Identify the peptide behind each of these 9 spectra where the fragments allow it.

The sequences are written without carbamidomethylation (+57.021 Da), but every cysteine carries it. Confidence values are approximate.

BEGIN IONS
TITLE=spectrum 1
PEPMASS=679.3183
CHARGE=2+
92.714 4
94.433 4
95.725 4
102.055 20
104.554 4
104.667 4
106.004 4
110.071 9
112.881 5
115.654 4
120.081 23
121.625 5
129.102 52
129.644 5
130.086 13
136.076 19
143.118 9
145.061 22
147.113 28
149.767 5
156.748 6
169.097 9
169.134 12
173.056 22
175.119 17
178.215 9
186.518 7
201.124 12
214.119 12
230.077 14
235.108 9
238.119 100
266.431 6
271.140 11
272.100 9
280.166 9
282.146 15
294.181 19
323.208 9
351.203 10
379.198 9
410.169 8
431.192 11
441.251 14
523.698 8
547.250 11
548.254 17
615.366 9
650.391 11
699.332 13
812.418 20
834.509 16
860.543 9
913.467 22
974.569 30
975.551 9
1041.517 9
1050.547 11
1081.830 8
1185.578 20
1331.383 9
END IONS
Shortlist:
1. [Acetyl]-EGSQTLEEFFK as its M+1 isotope: 90%
Fragment assignments: 147.113 -> y1, 294.181 -> y2, 441.251 -> y3, 699.332 -> y5, 812.418 -> y6, 913.467 -> y7, 1041.517 -> y8, 1185.578 -> y10, 129.102 -> y1-H2O, 130.086 -> y1-NH3, 102.055 -> immonium E, 120.081 -> immonium F

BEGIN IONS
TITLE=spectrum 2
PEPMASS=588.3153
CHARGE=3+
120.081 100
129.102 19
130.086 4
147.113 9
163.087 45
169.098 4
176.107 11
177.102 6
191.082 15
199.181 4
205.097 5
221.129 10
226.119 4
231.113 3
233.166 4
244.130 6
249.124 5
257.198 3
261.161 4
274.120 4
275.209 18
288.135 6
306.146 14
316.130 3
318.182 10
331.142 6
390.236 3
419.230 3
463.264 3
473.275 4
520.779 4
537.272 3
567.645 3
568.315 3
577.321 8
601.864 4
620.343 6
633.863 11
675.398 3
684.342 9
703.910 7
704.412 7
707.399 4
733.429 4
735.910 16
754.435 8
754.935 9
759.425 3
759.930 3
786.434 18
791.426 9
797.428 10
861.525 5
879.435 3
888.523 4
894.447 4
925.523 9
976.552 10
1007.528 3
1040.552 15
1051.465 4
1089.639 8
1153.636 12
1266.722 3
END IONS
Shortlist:
1. [Acetyl]-FTGFLLDKLFM[Oxidation]DKK as its M+2 isotope: 99%
Fragment assignments: 147.113 -> y1, 275.209 -> y2, 390.236 -> y3, 537.272 -> y4, 684.342 -> y5, 797.428 -> y6, 925.523 -> y7, 463.264 -> y7^2, 1040.552 -> y8, 520.779 -> y8^2, 1153.636 -> y9, 577.321 -> y9^2, 1266.722 -> y10, 633.863 -> y10^2, 707.399 -> y11^2, 735.910 -> y12^2, 786.434 -> y13^2, 129.102 -> y1-H2O, 130.086 -> y1-NH3, 257.198 -> y2-H2O, 473.275 -> y4-CH4SO, 620.343 -> y5-CH4SO, 733.429 -> y6-CH4SO, 861.525 -> y7-CH4SO, 976.552 -> y8-CH4SO, 1089.639 -> y9-CH4SO, 568.315 -> y9-H2O^2, 601.864 -> y10-CH4SO^2, 675.398 -> y11-CH4SO^2, 703.910 -> y12-CH4SO^2, 754.435 -> y13-CH4SO^2, 177.102 -> GF-CO internal, 205.097 -> GF internal, 233.166 -> FL-CO internal, 244.130 -> DK internal, 261.161 -> FL internal, 288.135 -> TGF-H2O internal, 306.146 -> TGF internal, 318.182 -> GFL internal, 419.230 -> TGFL internal, 120.081 -> immonium F, 704.412 -> y12-CH4SO^2+i, 754.935 -> y13-CH4SO^2+i

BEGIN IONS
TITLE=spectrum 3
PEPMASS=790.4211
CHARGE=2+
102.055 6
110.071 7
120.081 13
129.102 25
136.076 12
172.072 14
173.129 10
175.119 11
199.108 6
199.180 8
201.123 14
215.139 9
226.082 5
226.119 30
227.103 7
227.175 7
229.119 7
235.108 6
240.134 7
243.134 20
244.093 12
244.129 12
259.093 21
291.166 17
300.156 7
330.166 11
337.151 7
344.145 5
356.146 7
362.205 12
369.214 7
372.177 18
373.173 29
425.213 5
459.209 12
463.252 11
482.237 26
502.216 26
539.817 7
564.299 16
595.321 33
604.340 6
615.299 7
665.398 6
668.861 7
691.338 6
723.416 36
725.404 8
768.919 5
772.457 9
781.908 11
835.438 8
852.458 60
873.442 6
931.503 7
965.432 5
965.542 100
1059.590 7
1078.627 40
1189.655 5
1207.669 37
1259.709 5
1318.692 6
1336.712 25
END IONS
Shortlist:
1. [Acetyl]-SLEEIIEKLGSYR as its M+1 isotope: 99%
Fragment assignments: 175.119 -> y1, 425.213 -> y3, 482.237 -> y4, 595.321 -> y5, 723.416 -> y6, 852.458 -> y7, 965.542 -> y8, 1078.627 -> y9, 539.817 -> y9^2, 1207.669 -> y10, 604.340 -> y10^2, 1336.712 -> y11, 668.861 -> y11^2, 725.404 -> y12^2, 243.134 -> b2, 372.177 -> b3, 835.438 -> y7-NH3, 1189.655 -> y10-H2O, 1318.692 -> y11-H2O, 102.055 -> a1, 215.139 -> a2, 199.180 -> II-CO internal, 227.175 -> II internal, 259.093 -> EE internal, 136.076 -> immonium Y

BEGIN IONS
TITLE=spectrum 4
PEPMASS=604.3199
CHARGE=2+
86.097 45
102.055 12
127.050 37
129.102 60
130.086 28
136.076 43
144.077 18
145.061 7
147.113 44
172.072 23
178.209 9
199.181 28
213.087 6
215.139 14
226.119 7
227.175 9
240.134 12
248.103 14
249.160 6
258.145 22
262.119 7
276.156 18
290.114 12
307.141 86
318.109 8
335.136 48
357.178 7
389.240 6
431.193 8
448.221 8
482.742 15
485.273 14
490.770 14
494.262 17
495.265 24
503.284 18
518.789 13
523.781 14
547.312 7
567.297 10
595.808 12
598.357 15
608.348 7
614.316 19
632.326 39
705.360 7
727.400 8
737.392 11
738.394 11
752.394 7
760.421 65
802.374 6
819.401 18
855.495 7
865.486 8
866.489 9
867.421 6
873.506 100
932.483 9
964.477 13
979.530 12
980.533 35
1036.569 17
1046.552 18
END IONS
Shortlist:
1. [Acetyl]-EYQN[Deamidated]LLKEK: 60%
2. [Acetyl]-EYQ[Deamidated]NLLKEK: 25%
Same sequence; the site is what is uncertain.
Fragment assignments, taking the likeliest candidate: 147.113 -> y1, 276.156 -> y2, 873.506 -> y7, 1036.569 -> y8, 518.789 -> y8^2, 932.483 -> b7, 129.102 -> y1-H2O, 130.086 -> y1-NH3, 258.145 -> y2-H2O, 855.495 -> y7-H2O, 595.808 -> prec-NH3^2, 357.178 -> QN[Deamidated]L internal, 86.097 -> immonium L/I, 102.055 -> immonium E, 136.076 -> immonium Y

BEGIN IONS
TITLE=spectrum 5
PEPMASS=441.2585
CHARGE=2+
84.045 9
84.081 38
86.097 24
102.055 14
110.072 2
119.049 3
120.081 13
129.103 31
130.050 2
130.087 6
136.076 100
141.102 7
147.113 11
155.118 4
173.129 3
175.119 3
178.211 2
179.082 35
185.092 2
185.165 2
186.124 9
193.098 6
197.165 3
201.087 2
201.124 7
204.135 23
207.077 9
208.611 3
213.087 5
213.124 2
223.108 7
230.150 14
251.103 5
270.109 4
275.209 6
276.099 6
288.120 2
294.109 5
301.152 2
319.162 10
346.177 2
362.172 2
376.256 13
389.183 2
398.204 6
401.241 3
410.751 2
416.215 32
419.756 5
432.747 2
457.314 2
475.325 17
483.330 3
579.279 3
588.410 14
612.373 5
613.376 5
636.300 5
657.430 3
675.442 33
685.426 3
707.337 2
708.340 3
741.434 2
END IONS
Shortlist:
1. [Acetyl]-SYIVTKK as its M+1 isotope: 90%
Fragment assignments: 147.113 -> y1, 275.209 -> y2, 376.256 -> y3, 475.325 -> y4, 588.410 -> y5, 130.050 -> b1, 129.103 -> y1-H2O, 130.087 -> y1-NH3, 457.314 -> y4-H2O, 102.055 -> a1, 84.081 -> immonium K-NH3, 86.097 -> immonium L/I, 136.076 -> immonium Y

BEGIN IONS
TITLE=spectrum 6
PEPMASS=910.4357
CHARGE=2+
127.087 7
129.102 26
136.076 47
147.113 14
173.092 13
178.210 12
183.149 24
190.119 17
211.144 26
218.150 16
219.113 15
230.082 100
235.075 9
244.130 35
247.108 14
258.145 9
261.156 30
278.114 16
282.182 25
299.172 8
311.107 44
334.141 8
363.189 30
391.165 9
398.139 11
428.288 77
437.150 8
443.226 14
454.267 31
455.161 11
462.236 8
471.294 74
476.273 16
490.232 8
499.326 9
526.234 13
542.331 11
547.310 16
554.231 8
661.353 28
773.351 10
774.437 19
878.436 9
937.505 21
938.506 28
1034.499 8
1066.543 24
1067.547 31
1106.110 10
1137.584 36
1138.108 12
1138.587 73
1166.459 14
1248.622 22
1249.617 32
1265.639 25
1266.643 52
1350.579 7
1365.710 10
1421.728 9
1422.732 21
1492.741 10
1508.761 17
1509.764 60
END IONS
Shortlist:
1. YM[Oxidation]SGVQAEYLNALSEK as its M+1 isotope: 99%
Fragment assignments: 147.113 -> y1, 363.189 -> y3, 476.273 -> y4, 547.310 -> y5, 661.353 -> y6, 774.437 -> y7, 937.505 -> y8, 1066.543 -> y9, 1137.584 -> y10, 1265.639 -> y11, 1421.728 -> y13, 1508.761 -> y14, 311.107 -> b2, 398.139 -> b3, 455.161 -> b4, 554.231 -> b5, 129.102 -> y1-H2O, 258.145 -> y2-H2O, 1248.622 -> y11-NH3, 247.108 -> b2-CH4SO, 334.141 -> b3-CH4SO, 391.165 -> b4-CH4SO, 437.150 -> b4-H2O, 490.232 -> b5-CH4SO, 526.234 -> a5, 244.130 -> SGV internal, 299.172 -> VQA internal, 462.236 -> YLNA internal, 136.076 -> immonium Y, 938.506 -> y8+i, 1067.547 -> y9+i, 1138.587 -> y10+i, 1249.617 -> y11-NH3+i, 1266.643 -> y11+i, 1422.732 -> y13+i, 1509.764 -> y14+i

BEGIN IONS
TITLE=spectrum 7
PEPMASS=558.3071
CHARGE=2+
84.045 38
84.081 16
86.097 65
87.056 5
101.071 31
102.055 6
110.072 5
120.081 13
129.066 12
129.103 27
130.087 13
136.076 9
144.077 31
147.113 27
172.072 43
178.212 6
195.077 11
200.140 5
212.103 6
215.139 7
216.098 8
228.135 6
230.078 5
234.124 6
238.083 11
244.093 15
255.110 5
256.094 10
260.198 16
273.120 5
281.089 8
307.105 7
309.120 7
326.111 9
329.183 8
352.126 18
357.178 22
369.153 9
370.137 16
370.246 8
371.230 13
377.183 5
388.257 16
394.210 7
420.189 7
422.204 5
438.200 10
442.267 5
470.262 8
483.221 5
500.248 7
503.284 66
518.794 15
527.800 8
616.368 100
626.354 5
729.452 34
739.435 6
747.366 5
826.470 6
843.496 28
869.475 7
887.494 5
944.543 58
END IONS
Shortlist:
1. [Acetyl]-Q[Deamidated]TNILDQIK: 60%
2. [Acetyl]-QTNILDQIK as its M+1 isotope: 30%
Deamidation and a 13C precursor both add about 1 Da.
Fragment assignments, taking the likeliest candidate: 147.113 -> y1, 260.198 -> y2, 388.257 -> y3, 503.284 -> y4, 616.368 -> y5, 729.452 -> y6, 843.496 -> y7, 944.543 -> y8, 129.103 -> y1-H2O, 130.087 -> y1-NH3, 370.246 -> y3-H2O, 371.230 -> y3-NH3, 826.470 -> y7-NH3, 200.140 -> NI-CO internal, 216.098 -> TN internal, 228.135 -> NI internal, 244.093 -> DQ internal, 329.183 -> TNI internal, 357.178 -> LDQ internal, 442.267 -> TNIL internal, 470.262 -> ILDQ internal, 84.045 -> immonium Q-NH3, 84.081 -> immonium K-NH3, 86.097 -> immonium L/I, 87.056 -> immonium N, 101.071 -> immonium Q

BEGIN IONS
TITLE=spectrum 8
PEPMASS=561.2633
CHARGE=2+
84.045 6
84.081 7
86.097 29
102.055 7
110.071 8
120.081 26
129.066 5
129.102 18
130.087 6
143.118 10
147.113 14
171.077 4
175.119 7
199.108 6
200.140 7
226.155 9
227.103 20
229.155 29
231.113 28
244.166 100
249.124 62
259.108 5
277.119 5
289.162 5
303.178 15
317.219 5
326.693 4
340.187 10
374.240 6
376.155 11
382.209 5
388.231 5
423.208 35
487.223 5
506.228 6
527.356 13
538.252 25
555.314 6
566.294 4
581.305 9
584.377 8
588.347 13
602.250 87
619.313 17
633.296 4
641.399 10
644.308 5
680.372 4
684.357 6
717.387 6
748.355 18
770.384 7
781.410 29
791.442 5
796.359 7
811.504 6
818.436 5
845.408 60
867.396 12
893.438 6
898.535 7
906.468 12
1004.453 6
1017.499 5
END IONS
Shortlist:
1. EFPELM[Oxidation]DPK: 99%
Precursor mass error: +0.9 ppm
Fragment assignments: 147.113 -> y1, 244.166 -> y2, 506.228 -> y4, 619.313 -> y5, 748.355 -> y6, 845.408 -> y7, 423.208 -> y7^2, 277.119 -> b2, 129.102 -> y1-H2O, 130.087 -> y1-NH3, 226.155 -> y2-H2O, 555.314 -> y5-CH4SO, 684.357 -> y6-CH4SO, 781.410 -> y7-CH4SO, 259.108 -> b2-H2O, 102.055 -> a1, 249.124 -> a2, 199.108 -> PE-CO internal, 227.103 -> PE internal, 340.187 -> PEL internal, 376.155 -> LM[Oxidation]D internal, 487.223 -> PELM[Oxidation] internal, 602.250 -> PELM[Oxidation]D internal, 84.045 -> immonium E-H2O, 84.081 -> immonium K-NH3, 86.097 -> immonium L/I, 120.081 -> immonium F

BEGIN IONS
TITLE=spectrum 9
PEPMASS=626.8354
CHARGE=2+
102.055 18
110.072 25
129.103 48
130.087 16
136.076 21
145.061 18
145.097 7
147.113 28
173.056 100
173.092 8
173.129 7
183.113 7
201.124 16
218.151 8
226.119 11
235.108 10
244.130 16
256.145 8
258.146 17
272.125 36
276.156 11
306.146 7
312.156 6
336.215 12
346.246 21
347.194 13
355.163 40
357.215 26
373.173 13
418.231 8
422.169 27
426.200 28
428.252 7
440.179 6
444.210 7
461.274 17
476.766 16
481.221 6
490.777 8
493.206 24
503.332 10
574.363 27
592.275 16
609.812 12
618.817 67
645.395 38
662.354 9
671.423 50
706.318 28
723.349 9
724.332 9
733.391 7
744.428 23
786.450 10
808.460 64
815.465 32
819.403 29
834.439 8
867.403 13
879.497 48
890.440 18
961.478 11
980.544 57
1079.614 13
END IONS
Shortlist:
1. [Acetyl]-EVTAYALDKAK as its M+2 isotope: 90%
Fragment assignments: 147.113 -> y1, 218.151 -> y2, 346.246 -> y3, 461.274 -> y4, 574.363 -> y5, 645.395 -> y6, 808.460 -> y7, 879.497 -> y8, 980.544 -> y9, 490.777 -> y9^2, 1079.614 -> y10, 129.103 -> y1-H2O, 130.087 -> y1-NH3, 201.124 -> y2-NH3, 306.146 -> AYA internal, 357.215 -> LDK internal, 428.252 -> ALDK internal, 102.055 -> immonium E, 136.076 -> immonium Y

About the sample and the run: Source species: Borreliella burgdorferi. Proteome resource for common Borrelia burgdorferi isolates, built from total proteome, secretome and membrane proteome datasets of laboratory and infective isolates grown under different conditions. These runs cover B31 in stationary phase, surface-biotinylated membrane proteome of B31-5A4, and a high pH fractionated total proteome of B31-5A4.